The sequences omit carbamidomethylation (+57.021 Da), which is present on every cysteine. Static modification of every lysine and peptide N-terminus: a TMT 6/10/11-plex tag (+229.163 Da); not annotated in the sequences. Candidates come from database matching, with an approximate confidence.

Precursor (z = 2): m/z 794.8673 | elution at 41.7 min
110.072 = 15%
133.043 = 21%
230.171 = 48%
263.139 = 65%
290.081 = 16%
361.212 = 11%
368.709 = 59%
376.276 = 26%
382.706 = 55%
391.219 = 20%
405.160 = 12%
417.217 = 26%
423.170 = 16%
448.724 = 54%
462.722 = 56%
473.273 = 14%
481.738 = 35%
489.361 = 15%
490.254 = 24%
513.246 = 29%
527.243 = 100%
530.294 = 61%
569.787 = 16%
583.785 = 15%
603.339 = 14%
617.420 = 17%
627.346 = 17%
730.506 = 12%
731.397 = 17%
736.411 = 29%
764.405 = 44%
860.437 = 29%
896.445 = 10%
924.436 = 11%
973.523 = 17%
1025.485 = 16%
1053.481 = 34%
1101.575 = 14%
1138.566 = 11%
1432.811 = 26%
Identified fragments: y2 +PF 263.139, y3 +C 423.170, b2 +GW 473.273, b3 +G 530.294, b4 +P 627.346, b5 +H 764.405, b5^2+ 382.706, b6 +C 924.436, b6^2+ 462.722, b7 +E 1053.481, b7^2+ 527.243, b8^2+ +I 583.785, y3-H2O 405.160, a5 736.411, a6 896.445, a7 1025.485, int CE 290.081, immonium H 110.072, immonium C(cam) 133.043, intact tag 230.171
Putative IDs:
- GWGPHCEICPF, 0.99
Modifications: only the fixed ones
Chemical formula: C69[13C]4H102N17[15N]O18S2
Calculated monoisotopic mass: 1587.7165 Da
Error: +2.2 ppm
Share of listed intensity explained: 58%
Bond coverage: 8 of 10
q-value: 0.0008
Protein match: Fibrillin-1 (FBN1, P35555)
Residues: 2370-2380
Protein's organism: Homo sapiens
Observed mass: 1587.720 Da

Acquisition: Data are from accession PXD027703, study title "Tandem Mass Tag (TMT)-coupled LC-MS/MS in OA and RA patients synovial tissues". Species of origin: Homo sapiens. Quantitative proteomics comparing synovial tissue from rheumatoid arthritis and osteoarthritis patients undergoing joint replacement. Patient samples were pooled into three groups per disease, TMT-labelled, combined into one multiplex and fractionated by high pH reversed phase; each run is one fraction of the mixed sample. Synovial tissue lysed in SDT buffer (SDS, Tris, DTT), trypsin digestion, TMT labelling, high pH reversed-phase fractionation into fractions, LC-MS/MS on Q Exactive. The sample: run type: fraction series; material: synovial tissue; mixed groups: rheumatoid arthritis pools and osteoarthritis pools; extract: high pH reversed-phase peptide fraction. Proteins were digested with trypsin. The measurements used Q Exactive as the mass spectrometer and HCD for fragmentation.